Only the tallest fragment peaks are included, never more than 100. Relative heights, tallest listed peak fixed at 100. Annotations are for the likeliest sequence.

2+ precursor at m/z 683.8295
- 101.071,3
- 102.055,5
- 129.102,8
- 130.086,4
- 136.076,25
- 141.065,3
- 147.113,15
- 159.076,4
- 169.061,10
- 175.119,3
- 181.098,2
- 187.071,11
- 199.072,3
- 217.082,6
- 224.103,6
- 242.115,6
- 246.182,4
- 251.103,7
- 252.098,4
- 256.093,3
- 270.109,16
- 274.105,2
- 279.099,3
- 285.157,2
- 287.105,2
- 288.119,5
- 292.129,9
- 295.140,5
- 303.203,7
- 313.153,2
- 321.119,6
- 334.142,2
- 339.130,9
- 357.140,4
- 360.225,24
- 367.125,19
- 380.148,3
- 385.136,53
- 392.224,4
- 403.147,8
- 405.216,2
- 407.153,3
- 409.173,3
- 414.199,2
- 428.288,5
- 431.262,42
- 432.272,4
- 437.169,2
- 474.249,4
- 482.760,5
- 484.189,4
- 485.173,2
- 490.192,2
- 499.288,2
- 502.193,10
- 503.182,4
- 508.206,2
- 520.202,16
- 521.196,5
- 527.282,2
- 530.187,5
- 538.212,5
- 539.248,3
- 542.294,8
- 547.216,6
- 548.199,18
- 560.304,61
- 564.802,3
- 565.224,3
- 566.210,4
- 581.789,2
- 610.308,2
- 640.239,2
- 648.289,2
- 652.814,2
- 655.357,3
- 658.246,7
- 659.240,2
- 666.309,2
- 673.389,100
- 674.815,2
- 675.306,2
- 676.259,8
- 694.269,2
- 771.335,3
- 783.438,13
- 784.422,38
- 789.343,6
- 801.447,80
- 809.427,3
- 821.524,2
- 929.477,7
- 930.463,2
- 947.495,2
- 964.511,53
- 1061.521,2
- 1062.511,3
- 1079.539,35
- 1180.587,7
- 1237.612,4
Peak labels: 147.113 -> y1 +K; 246.182 -> y2 +V; 303.203 -> y3 +G; 360.225 -> y4 +G; 431.262 -> y5 +A; 560.304 -> y6 +E; 673.389 -> y7 +L; 801.447 -> y8 +Q; 964.511 -> y9 +Y; 482.760 -> y9²⁺; 1079.539 -> y10 +D; 1180.587 -> y11 +T; 1237.612 -> y12 +G; 187.071 -> b2 +EG; 288.119 -> b3 +T; 403.147 -> b4 +D; 566.210 -> b5 +Y; 694.269 -> b6 +Q; 129.102 -> y1-H2O; 130.086 -> y1-NH3; 542.294 -> y6-H2O; 783.438 -> y8-H2O; 784.422 -> y8-NH3; 392.224 -> y8-H2O²⁺; 474.249 -> y9-NH3²⁺; 1061.521 -> y10-H2O; 1062.511 -> y10-NH3; 581.789 -> y11-H2O²⁺; 610.308 -> y12-H2O²⁺; 169.061 -> b2-H2O; 270.109 -> b3-H2O; 385.136 -> b4-H2O; 548.199 -> b5-H2O; 676.259 -> b6-H2O; 789.343 -> b7-H2O; 102.055 -> a1; 159.076 -> a2; 538.212 -> a5; 199.072 -> internal TD-H2O; 217.082 -> internal TD; 251.103 -> internal DY-CO; 256.093 -> internal GTD-H2O; 274.105 -> internal GTD; 279.099 -> internal DY; 285.157 -> internal AGGV; 292.129 -> internal YQ; 380.148 -> internal TDY; 405.216 -> internal YQL; 437.169 -> internal GTDY; 508.206 -> internal TDYQ; 101.071 -> immonium Q; 136.076 -> immonium Y
Top candidate: EGTDYQLEAGGVK
Probability: 0.99
Not ruled out: none close
Elemental formula: C58H91N15O23 | Intensity explained: 79% | Source protein: Gliding motility-associated protein GldM (Celly_0757, F0RCB2) | Position in protein: 277-289 | Measured neutral mass: 1365.644 Da

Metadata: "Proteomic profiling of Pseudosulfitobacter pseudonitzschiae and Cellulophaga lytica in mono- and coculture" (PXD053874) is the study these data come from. Species listed for the study: Cellulophaga lytica and Pseudosulfitobacter pseudonitzschiae. Digestion enzyme: trypsin. MS2 spectra: HCD, acquired on Orbitrap Exploris 480.